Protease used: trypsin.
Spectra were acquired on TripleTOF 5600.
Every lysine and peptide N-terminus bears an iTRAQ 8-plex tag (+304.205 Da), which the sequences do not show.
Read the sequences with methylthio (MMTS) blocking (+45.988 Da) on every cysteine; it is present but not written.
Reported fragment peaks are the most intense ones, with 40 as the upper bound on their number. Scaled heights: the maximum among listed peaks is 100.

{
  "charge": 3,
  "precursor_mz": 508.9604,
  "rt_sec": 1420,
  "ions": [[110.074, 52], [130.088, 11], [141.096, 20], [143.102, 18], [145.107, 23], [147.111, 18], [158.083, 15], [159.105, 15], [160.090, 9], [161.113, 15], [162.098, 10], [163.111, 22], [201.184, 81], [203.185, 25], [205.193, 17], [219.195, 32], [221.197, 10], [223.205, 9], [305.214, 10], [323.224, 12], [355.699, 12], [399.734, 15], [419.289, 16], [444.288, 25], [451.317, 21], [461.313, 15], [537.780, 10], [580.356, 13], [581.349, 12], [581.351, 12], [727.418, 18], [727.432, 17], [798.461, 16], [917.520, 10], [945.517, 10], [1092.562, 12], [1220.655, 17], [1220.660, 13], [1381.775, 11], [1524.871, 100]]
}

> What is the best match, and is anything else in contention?
RHEAFEK (near certain, 99%)

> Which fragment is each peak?
1524.871 (precursor) | 110.074 (imm(H)) | 451.317 (y1) | 727.418 (b3) | 727.432 (y3) | 798.461 (b4) | 461.313 (b1) | 399.734 (b4^2+) | 580.356 (y2) | 581.349 (b2-NH3) | 355.699 (b3-NH3^2+) | 945.517 (b5) | 305.214 (intact tag) | 537.780 (b6^2+) | 917.520 (a5)